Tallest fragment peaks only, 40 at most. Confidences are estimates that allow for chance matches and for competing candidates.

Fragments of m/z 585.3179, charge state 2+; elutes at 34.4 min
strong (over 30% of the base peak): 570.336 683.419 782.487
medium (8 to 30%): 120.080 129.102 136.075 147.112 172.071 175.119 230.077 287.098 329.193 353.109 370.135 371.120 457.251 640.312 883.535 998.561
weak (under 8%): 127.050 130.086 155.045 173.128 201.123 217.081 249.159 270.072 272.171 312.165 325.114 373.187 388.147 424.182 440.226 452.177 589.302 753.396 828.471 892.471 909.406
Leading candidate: GNN[Deamidated]TVLLQGPR (0.99)
Modifications: deamidation on N3
Chemical formula: C49H84N16O17
Calculated mass: 1168.6200 Da
Observed mass: 1168.621 Da
Marked peaks: 155.045 -> b_2-NH3, 172.071 -> b_2, 173.128 -> internal-TV-CO, 175.119 -> y_1, 201.123 -> internal-TV, 217.081 -> internal-N[Deamidated]T, 230.077 -> internal-NN[Deamidated], 270.072 -> b_3-NH3, 272.171 -> y_2, 287.098 -> b_3, 312.165 -> y_3-NH3, 329.193 -> y_3, 370.135 -> b_4-H2O, 371.120 -> b_4-NH3, 388.147 -> b_4, 440.226 -> y_4-NH3, 457.251 -> y_4, 570.336 -> y_5, 683.419 -> y_6, 782.487 -> y_7, 883.535 -> y_8, 998.561 -> y_9

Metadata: The proteins underwent trypsin digestion. Measured on Orbitrap Fusion Lumos.